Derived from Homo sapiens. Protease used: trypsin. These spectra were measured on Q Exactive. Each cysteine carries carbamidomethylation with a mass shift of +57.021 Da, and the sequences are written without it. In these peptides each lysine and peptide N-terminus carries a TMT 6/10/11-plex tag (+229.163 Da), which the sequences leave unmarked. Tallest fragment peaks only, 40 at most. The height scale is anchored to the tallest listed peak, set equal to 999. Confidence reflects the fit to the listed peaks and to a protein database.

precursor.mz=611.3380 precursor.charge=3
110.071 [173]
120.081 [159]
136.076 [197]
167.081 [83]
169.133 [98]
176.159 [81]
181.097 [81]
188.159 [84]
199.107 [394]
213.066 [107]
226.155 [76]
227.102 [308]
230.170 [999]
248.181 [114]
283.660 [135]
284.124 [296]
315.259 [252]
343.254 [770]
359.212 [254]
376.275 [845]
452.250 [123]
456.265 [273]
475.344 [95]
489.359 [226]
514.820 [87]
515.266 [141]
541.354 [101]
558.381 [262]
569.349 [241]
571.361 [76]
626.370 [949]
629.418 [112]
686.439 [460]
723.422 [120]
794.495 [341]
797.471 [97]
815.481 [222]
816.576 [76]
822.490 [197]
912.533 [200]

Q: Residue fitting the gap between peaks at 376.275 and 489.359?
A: The gap amounts to 113.084; the matching residue is leucine or isoleucine (L/I) at residue mass 113.084.

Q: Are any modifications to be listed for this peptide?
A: Yes (phosphorylation on S11).

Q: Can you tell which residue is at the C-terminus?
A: It is lysine (K).

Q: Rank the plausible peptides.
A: LPEGPVPEGAS[Phospho]LK (secure)

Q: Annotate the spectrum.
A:
  376.275 y1
  489.359 y2
  343.254 b1
  569.349 b3
  626.370 b4
  723.422 b5
  822.490 b6
  558.381 y3-H3PO4
  629.418 y4-H3PO4
  686.439 y5-H3PO4
  815.481 y6-H3PO4
  912.533 y7-H3PO4
  315.259 a1
  541.354 a3
  794.495 a6
  199.107 int(PE-CO)
  227.102 int(PE)
  284.124 int(PEG)
  230.170 whole tag

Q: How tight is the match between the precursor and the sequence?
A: Compared with the calculated m/z (611.3372), the error amounts to +1.3 ppm.